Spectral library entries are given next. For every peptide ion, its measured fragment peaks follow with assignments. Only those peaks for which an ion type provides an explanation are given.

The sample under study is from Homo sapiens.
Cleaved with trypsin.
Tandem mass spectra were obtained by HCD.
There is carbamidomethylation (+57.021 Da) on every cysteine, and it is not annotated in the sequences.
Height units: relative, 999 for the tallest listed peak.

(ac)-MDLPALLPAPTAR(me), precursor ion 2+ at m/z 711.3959
(169.096, 169) (internal-PA)
(174.058, 58) (b1)
(282.181, 319) (internal-LPA)
(289.085, 248) (b2)
(374.174, 69) (a3)
(395.268, 52) (internal-LPAL)
(402.169, 256) (b3)
(499.222, 69) (b4)
(529.310, 46) (y5)
(570.256, 213) (b5)
(626.361, 999) (y6)
(739.447, 272) (y7)
(1020.616, 605) (y10)
Confidence in the match: secure, 99%

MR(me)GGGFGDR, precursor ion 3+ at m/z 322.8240
(87.056, 18) (internal-GG-CO)
(104.053, 82) (imm(M))
(112.087, 26) (imm(R-NH3))
(115.050, 27) (internal-GG)
(120.081, 999) (imm(F))
(158.092, 83) (y1-NH3)
(173.055, 18) (internal-GD)
(174.088, 29) (y3++)
(175.119, 460) (y1)
(247.621, 35) (y4++)
(273.118, 23) (y2-NH3)
(285.138, 49) (b2-NH3)
(290.146, 87) (y2)
(330.140, 39) (y3-NH3)
(342.188, 15) (internal-R(me)GGG)
(347.167, 671) (y3)
(388.213, 28) (a4)
(416.206, 37) (b4)
(418.212, 58) (y8++)
(445.234, 184) (a5)
(473.228, 397) (b5)
(494.235, 49) (y4)
(551.258, 13) (y5)
Confidence in the match: secure, 99%

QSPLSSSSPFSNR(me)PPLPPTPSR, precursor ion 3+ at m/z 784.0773
(183.150, 135) (internal-PL-CO)
(188.103, 76) (a2)
(198.088, 127) (b2-H2O)
(199.073, 23) (b2-NH3)
(211.145, 78) (internal-PL)
(216.098, 89) (b2)
(280.166, 32) (internal-SPL-H2O)
(295.140, 30) (b3-H2O)
(296.125, 148) (b3-NH3)
(298.177, 86) (internal-SPL)
(313.152, 16) (b3)
(327.682, 27) (y6++)
(385.209, 32) (internal-SPLS)
(408.224, 15) (b4-H2O)
(409.208, 119) (b4-NH3)
(426.237, 16) (b4)
(481.278, 29) (y9++)
(496.241, 59) (b5-NH3)
(513.266, 14) (b5)
(566.337, 33) (y10++)
(623.360, 32) (y11++)
(654.356, 85) (y6)
(666.874, 43) (y12++)
(712.380, 419) (y20+++)
(740.408, 35) (y13++)
(741.392, 28) (y21+++)
(778.074, 803) (precursor-H2O+++)
(788.934, 554) (y14++)
(832.450, 317) (y15++)
(866.964, 15) (y16-H2O++)
(875.965, 447) (y16++)
(910.477, 29) (y17-H2O++)
(919.482, 551) (y17++)
(953.990, 66) (y18-H2O++)
(961.547, 103) (y9)
(962.997, 999) (y18++)
(1019.538, 231) (y19++)
(1068.067, 960) (y20++)
(1111.579, 29) (y21++)
(1112.078, 48) (y21++ M+1)
Confidence in the match: secure, 99%